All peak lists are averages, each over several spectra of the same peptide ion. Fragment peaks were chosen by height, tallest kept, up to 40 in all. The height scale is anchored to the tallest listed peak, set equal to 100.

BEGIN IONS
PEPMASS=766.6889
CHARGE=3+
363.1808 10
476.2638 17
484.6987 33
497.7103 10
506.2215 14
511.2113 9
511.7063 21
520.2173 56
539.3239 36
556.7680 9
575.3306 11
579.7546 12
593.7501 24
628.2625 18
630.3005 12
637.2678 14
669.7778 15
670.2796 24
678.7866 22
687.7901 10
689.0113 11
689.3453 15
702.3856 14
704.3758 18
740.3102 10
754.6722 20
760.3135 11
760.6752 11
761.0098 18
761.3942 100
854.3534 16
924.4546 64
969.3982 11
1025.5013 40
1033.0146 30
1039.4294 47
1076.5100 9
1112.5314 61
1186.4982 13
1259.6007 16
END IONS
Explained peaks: y3 at 363.18, y4 at 476.26, y5 at 575.33, y6 at 704.38, y7 at 761.39, y8 at 924.45, y9 at 1025.50, y10 at 1112.53, y10 2+ at 556.77, y11 at 1259.60, y11 2+ at 630.30, b7 at 740.31, b8 at 854.35, b9 2+ at 484.70, b10 at 1039.43, b10 2+ at 520.22, b11 at 1186.50, b11 2+ at 593.75, b12 2+ at 637.27, b13 2+ at 687.79, b10-H2O 2+ at 511.21, b10-NH3 2+ at 511.71, b12-H2O 2+ at 628.26, b13-H2O 2+ at 678.79, b14-H2O 2+ at 760.31, parent-H2O 3+ at 760.68, parent-NH3 3+ at 761.01
Interpretation: ATDDHSLNNAFSTYGEVLESK
Estimated probability: 0.99
Other possibilities: nothing close
Modifications: none; Backbone bonds with an ion: 12 of 20

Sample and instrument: The biological source of the sample is Zea mays. Peptide fragmentation: CID.